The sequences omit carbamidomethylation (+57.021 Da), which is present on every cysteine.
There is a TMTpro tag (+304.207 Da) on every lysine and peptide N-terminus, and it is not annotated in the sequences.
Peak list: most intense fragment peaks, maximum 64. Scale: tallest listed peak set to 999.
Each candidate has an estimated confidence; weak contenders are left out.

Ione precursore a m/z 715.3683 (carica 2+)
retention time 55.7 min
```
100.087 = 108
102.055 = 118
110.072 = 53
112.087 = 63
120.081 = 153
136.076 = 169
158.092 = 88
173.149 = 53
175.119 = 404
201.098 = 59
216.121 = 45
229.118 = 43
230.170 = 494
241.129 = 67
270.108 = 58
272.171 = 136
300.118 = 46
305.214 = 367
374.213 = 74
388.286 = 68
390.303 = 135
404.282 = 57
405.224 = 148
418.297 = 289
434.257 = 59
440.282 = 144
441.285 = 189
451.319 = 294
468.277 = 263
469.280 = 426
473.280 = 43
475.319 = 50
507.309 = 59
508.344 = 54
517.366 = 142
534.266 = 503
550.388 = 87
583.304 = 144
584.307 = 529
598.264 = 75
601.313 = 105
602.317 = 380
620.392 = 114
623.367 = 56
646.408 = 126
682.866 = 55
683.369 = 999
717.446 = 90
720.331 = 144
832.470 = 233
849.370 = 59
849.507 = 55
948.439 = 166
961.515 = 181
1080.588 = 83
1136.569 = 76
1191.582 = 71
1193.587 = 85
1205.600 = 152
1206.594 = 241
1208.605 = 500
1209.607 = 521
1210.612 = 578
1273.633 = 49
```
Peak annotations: imm. E 102.055, imm. R-NH3 112.087, imm. F 120.081, y(1)-NH3 158.092, y(1) 175.119, tag ion 305.214, a(1) 390.303, y(3)-CH4SO 405.224, b(1) 418.297, b(2) 517.366, y(4)-CH4SO 534.266, y(4) 598.264, b(3) 646.408, precursor-CH4SO++ 683.369, b(4) 717.446, y(6)-CH4SO 720.331, b(5) 832.470, y(7)-CH4SO 849.370, y(8)-CH4SO 948.439, b(6) 961.515
What it could be:
1. IVEADEFM[+15.9949]R (confidence 99%)
PTMs: oxidation on M8 | Elemental formula: C56[13C]7H101N13[15N]2O20S | Bonds covered: 7 of 8 | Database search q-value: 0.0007 | Neutral mass: 1428.722 Da | Order not shown by the fragments: F7-M8

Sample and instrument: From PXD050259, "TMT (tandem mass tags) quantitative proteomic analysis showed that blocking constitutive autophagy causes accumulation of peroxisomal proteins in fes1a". In terms of species, the sample is from Arabidopsis thaliana. Conditions of this sample: material: seedlings; medium: MS solid medium. The peptides come from proteins digested with trypsin. MS2 spectra: HCD, acquired on Q Exactive HF.